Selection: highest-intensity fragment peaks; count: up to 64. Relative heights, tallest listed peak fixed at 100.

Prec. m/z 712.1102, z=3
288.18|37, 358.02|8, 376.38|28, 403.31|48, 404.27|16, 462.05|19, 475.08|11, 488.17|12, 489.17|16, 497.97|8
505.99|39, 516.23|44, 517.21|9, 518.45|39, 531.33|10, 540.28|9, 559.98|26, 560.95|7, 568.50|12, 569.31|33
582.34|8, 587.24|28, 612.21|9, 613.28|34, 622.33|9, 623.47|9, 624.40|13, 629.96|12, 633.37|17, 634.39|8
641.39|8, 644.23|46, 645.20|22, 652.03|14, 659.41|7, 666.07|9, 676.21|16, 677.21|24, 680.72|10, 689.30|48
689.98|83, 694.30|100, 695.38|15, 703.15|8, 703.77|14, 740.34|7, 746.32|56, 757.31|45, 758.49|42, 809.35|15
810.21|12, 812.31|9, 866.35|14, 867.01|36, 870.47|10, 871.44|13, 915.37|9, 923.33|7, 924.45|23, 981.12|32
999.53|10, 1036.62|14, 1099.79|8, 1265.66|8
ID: (+229.16)-QPILQLLTQLLQLDIR [firm, 99%]
Molecular formula: C95[13C]4H173N24[15N]O26; Calculated monoisotopic mass: 2133.3088 Da; Explained intensity: 44%; From protein: Condensin complex subunit 1 (NCAPD2, Q15021); Position in protein: 167-182; Species: Homo sapiens; Observed mass: 2133.309 Da; Residues whose order the peaks leave open: P2-Q5, I15-R16
Identified fragments:
288.18: y_2
358.02: b_1
403.31: y_3
404.27: y_3 iso1
516.23: y_4
517.21: y_4 iso1
518.45: b_7^2
540.28: a_3
559.98: b_8-H2O^2
569.31: b_8^2
633.37: b_9^2
644.23: y_5
645.20: y_5 iso1
689.30: b_10^2
740.34: y_6-NH3
746.32: b_11^2
757.31: y_6
809.35: b_5
867.01: b_13^2
870.47: y_7
924.45: b_14^2
1099.79: y_9

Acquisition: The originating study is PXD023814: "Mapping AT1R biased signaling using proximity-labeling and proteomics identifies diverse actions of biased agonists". The sample is from Homo sapiens. Protein cleavage by trypsin. Ion dissociation was performed by CID. Low-resolution MS/MS; allow 0.5 m/z on fragment masses.